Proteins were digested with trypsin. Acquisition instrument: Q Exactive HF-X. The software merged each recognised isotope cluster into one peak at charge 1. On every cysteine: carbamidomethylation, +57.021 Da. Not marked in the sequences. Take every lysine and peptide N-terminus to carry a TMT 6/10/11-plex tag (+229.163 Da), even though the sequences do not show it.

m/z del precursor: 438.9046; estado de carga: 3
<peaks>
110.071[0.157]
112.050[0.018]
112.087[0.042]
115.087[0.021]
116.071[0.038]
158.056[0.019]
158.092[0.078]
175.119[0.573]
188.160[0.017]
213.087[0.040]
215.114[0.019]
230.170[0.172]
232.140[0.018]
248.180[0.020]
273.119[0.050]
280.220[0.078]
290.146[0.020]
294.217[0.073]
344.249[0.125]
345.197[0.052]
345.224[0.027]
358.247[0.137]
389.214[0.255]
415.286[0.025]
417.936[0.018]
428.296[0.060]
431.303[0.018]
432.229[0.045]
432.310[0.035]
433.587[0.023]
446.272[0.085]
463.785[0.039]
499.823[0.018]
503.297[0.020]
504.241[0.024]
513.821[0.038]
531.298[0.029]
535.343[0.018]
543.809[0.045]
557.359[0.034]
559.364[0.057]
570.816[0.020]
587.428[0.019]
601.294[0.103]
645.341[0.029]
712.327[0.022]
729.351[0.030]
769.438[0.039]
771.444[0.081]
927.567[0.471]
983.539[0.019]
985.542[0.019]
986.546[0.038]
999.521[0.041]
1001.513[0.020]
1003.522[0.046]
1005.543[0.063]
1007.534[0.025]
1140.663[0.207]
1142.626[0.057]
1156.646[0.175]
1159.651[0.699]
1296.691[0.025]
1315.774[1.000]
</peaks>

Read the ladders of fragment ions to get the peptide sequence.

The neutral mass is 1313.692 Da for the 3+ precursor at m/z 438.9046.

The y ladder begins at 19.018 (water plus a proton) and is read from the C-terminus:
y1 175.119: +156.101 = R
y2 232.140: +57.021 = G
y3 345.224: +113.084 = L/I
y4 446.272: +101.048 = T
MH+ - last y ion: 868.43 = a stretch of undetermined residues

b series (read from the N-terminus; start 1.007, a proton):
b1 345.197: +344.190 = tentatively D, after taking off the terminal +229.16
b2 432.229: +87.032 = S
b3 531.298: +99.069 = V
b4 645.341: +114.043 = N

The complement of y 446.272 lies 224.09 from b 645.341: tentatively H + S, order unknown

What the steps support is {344.190}SVN{224.09}TLGR; they leave the rest open. I and L are not distinguished.

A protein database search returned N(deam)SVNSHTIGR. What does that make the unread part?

The gap of 344.190 is (tmt)-N(deam), calculated 344.190.
The gap of 224.09 is SH, calculated 224.091.
The peptide's calculated mass is 1313.689 Da.

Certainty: 0.99
Assignments: 110.071 [imm(H)] | 112.087 [imm(R-NH3)] | 158.092 [y1-NH3] | 175.119 [y1] | 215.114 [y2-NH3] | 230.170 [cleaved tag] | 232.140 [y2] | 345.197 [b1] | 345.224 [y3] | 432.229 [b2] | 446.272 [y4] | 503.297 [a3] | 531.298 [b3] | 645.341 [b4]